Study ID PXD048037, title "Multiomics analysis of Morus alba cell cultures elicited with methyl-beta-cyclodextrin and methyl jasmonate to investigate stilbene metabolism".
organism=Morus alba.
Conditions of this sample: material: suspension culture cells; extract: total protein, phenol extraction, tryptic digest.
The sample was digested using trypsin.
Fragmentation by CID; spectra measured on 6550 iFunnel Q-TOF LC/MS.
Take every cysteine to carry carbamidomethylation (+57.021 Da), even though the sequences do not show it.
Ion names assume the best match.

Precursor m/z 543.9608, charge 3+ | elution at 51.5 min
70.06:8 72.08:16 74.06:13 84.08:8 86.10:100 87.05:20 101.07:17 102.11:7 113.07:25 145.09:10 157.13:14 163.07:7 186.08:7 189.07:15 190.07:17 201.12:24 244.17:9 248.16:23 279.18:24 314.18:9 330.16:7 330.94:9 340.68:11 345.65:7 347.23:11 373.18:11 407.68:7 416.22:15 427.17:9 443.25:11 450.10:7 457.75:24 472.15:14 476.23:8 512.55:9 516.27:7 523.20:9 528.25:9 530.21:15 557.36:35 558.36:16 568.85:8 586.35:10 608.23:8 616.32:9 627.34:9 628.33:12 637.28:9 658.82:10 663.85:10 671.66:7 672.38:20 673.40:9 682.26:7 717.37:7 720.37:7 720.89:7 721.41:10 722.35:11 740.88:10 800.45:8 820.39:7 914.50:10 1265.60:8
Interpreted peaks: 248.16 is y(2) +TK | 347.23 is y(3) +V | 557.36 is y(5) +PL | 279.18 is y(5)++ | 672.38 is y(6) +D | 800.45 is y(7) +Q | 914.50 is y(8) +N | 457.75 is y(8)++ | 201.12 is b(2) +LS | 443.25 is b(4) +IE | 627.34 is b(6)-H2O | 70.06 is P immonium | 72.08 is V immonium | 84.08 is K-NH3 immonium | 86.10 is L/I immonium | 87.05 is N immonium | 101.07 is Q immonium
Ranking: {"LSIETTANQDPLVTK": 0.99}
Chemical formula: C70H120N18O26 | Error: -0.9 ppm | Bonds covered: 8 of 14 | Source protein: Superoxide dismutase (L484_010676, W9RZP5) | Location: 168-182 | Order not shown by the fragments: L1-S2, I3-E4, T5-A7, P11-L12, T14-K15